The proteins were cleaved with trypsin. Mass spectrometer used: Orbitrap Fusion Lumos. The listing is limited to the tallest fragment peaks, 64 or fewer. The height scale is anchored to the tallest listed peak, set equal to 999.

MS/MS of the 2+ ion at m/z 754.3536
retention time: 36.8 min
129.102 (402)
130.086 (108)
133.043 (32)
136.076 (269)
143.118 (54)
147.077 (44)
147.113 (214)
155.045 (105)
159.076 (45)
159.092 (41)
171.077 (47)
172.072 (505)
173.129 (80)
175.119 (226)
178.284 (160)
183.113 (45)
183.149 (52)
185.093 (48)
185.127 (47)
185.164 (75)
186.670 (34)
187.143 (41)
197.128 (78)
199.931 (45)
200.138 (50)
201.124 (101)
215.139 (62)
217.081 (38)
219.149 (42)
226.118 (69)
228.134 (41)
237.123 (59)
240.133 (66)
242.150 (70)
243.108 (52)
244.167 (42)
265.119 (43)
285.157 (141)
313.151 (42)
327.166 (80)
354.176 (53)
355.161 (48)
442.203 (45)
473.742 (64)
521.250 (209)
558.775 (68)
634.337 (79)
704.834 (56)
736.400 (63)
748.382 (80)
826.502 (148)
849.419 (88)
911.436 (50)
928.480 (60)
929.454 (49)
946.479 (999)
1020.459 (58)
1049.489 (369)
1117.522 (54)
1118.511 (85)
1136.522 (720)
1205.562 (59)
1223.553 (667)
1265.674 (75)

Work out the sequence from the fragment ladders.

Precursor neutral mass is 1506.693 Da (m/z 754.3536, charge state 2+).

y ladder, starting at 19.018 for water plus a proton, read from the C-terminus:
y1 175.119: +156.101 = R
y(n) 521.250: +346.131 = a gap that this step does not resolve
y(n) 634.337: +113.087 = L/I
y(n) 748.382: +114.045 = N
y(n) 849.419: +101.037 = T
y(n) 946.479: +97.060 = P
y(n) 1049.489: +103.010 = C
y(n) 1136.522: +87.033 = S
y(n) 1223.553: +87.031 = S
Whole peptide (MH+) minus the last y ion: 284.15 = perhaps F + H, or Q + R (order unknown)

Take a proton (1.007) as the start and read the b series from the N-terminus:
b2 172.072: +171.065 = perhaps G + N (order unknown)
b3 285.157: +113.085 = L/I

Sequence with mass gaps: [gap 171.065]LSSCPTNL[gap 346.131]R. Read L as L or I.

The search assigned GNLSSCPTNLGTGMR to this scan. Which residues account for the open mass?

GN accounts for the 171.065 gap (calc. 171.064).
GTGM accounts for the 346.131 gap (calc. 346.131).
Its calculated mass is 1506.692 Da, and the precursor gives 1506.693.

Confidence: secure
Ion assignments:
155.045: b2-NH3
159.076: internal GT
172.072: b2
173.129: internal LS-CO
175.119: y1
183.113: internal LS-H2O
200.138: internal NL-CO
201.124: internal LS
228.134: internal NL
285.157: b3
313.151: internal PTN
354.176: b4-H2O
355.161: b4-NH3
473.742: y9 2+
521.250: y5
634.337: y6
748.382: y7
849.419: y8
929.454: y9-NH3
946.479: y9
1049.489: y10
1118.511: y11-H2O
1136.522: y11
1223.553: y12